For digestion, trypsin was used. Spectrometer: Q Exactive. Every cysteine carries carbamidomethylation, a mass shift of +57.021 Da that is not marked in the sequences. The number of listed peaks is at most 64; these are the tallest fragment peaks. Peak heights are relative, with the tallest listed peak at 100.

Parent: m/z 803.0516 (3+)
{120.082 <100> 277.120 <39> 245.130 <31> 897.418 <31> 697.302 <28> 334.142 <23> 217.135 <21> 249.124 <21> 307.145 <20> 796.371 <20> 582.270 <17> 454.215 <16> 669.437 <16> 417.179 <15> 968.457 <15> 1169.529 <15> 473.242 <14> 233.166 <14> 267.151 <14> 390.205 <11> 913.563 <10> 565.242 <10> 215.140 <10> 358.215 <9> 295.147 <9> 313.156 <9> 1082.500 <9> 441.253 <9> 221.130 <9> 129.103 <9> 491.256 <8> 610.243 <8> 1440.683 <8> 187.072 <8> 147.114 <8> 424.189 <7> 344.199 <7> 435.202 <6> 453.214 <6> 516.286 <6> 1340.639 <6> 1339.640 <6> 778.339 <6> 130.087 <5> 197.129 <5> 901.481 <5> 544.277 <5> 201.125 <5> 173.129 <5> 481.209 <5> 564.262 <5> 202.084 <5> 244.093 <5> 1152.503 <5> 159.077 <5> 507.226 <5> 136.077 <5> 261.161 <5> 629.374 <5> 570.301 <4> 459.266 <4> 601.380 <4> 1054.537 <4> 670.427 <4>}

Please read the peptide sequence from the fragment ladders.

Charge 3+ and m/z 803.0516 put the neutral mass of the precursor at 2406.133 Da.

In the y series, reading runs from the C-terminus and begins at water plus a proton (19.018):
y1 147.114: +128.096 = K
y2 307.145: +160.031 = C(+57.02)
y3 454.215: +147.070 = F
y4 582.270: +128.055 = Q
y5 697.302: +115.032 = D
y6 796.371: +99.069 = V
y7 897.418: +101.047 = T
y8 968.457: +71.039 = A
y9 1082.500: +114.043 = N
y10 1169.529: +87.029 = S
y12 1339.640: +170.111 = perhaps A + V, or G + L/I (order unknown)
y13 1440.683: +101.043 = T
Last y ion to MH+: 966.46 = unidentified residues

b ladder from the N-terminus, baseline proton = 1.007:
b? 187.072: +186.065 = perhaps W, or A + D, or E + G (order unknown)
b? 334.142: +147.070 = F
b? 481.209: +147.067 = F

b 481.209 plus y 1440.683 differs from the neutral mass plus two protons by 486.26 = unidentified residues

That gives (186.065 Da)FF(486.26 Da)T(170.111 Da)SNATVDQFCK; these steps do not settle the rest.

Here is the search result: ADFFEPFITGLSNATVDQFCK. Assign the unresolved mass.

Gap 186.065 -> AD (186.064)
Gap 486.26 -> EPFI (486.248)
Gap 170.111 -> GL (170.106)
Peptide mass: 2406.120 Da (calculated).

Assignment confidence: 0.99
Peak assignments: y1 at 147.11, y2 at 307.15, y3 at 454.22, y4 at 582.27, y5 at 697.30, y6 at 796.37, y7 at 897.42, y8 at 968.46, y9 at 1082.50, y10 at 1169.53, y12 at 1339.64, y13 at 1440.68, b2 at 187.07, b3 at 334.14, b4 at 481.21, y1-18 at 129.10, y1-17 at 130.09, y4-18 at 564.26, y4-17 at 565.24, y10-17 at 1152.50, a2 at 159.08, a4 at 453.21, LS-28 internal at 173.13, IT-18 internal at 197.13, LS internal at 201.13, SN internal at 202.08, IT internal at 215.14, PF-28 internal at 217.14, FI-28 internal at 233.17, DQ internal at 244.09, PF internal at 245.13, FE-28 internal at 249.12, FI internal at 261.16, FF-28 internal at 267.15, FE internal at 277.12, FF internal at 295.15, PFI internal at 358.22, FFE internal at 424.19, PFIT internal at 459.27, PFITG internal at 516.29, imm F at 120.08, y12 iso1 at 1340.64